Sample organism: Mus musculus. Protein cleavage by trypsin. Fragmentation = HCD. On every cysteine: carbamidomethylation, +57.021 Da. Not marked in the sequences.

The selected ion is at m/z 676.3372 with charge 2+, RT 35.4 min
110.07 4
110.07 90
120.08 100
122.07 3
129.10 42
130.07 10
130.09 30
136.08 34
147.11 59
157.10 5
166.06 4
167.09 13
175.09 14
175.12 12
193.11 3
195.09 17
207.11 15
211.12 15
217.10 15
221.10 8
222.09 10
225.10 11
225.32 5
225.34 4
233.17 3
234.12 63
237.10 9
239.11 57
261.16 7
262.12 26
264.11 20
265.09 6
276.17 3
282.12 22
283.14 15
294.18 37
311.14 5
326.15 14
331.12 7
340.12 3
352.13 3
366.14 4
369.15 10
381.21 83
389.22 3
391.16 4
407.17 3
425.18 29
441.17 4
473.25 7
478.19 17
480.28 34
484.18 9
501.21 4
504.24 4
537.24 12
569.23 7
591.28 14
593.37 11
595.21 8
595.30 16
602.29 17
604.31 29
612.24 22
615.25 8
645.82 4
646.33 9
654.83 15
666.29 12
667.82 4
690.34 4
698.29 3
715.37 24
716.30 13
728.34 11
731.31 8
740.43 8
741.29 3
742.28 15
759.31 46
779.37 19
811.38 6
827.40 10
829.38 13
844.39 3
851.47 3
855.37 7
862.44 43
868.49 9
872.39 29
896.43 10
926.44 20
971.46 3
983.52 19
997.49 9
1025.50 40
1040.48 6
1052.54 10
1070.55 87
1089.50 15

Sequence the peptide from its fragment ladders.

Precursor neutral mass is 1350.660 Da (m/z 676.3372, charge state 2+).

The y ladder begins at 19.018 (water plus a proton) and is read from the C-terminus:
y1 147.11: +128.09 = K
y2 294.18: +147.07 = F
y3 381.21: +87.03 = S
y4 480.28: +99.07 = V
y5 593.37: +113.09 = L/I
y6 740.43: +147.06 = F
y7 868.49: +128.06 = Q
y8 983.52: +115.03 = D
y9 1070.55: +87.03 = S
From: last y ion; to: whole peptide (MH+); difference: 281.12 = unidentified residues

b series, N-terminal residue first, counted from a proton (1.007):
b? 282.12: +281.11 = unidentified residues
b? 369.15: +87.03 = S
b? 484.18: +115.03 = D
b? 612.24: +128.06 = Q
b? 759.31: +147.07 = F
b? 872.39: +113.08 = L/I
b? 971.46: +99.07 = V
From: last b ion; to: whole peptide (MH+ - H2O); difference: 362.20 = unidentified residues

These steps get as far as [281.11 Da]SDQFLVSFK, leaving the gaps open. I and L are not distinguished.

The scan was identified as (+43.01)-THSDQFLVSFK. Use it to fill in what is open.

Gap 281.11 -> (+43.01)-TH (281.112)
The whole peptide comes to 1350.657 Da, against 1350.660 measured.

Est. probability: 85%
Fragment matches: 120.08 F immonium, 110.07 H immonium, 1070.55 y9, 381.21 y3, 147.11 y1, 759.31 b6, 129.10 y1-H2O, 294.18 y2, 480.28 y4, 130.09 y1-NH3, 604.31 y10++, 872.39 b7, 282.12 b2, 612.24 b5, 264.11 b2-H2O, 983.52 y8, 478.19 internal-SDQF, 595.30 y10-H2O++, 742.28 b6-NH3, 593.37 y5, 225.10 internal-HS, 369.15 b3, 1052.54 y9-H2O, 484.18 b4, 868.49 y7, 740.43 y6, 731.31 a6, 595.21 b5-NH3, 855.37 b7-NH3, 331.12 internal-SDQ, 261.16 internal-FL, 1040.48 b9-H2O, 391.16 internal-DQF, 504.24 internal-DQFL, 667.82 p-NH3++, 276.17 y2-H2O, 971.46 b8, 851.47 y7-NH3, 340.12 internal-HSD, 844.39 a7, 741.29 b6-H2O, 389.22 internal-QFL, 233.17 internal-FL-CO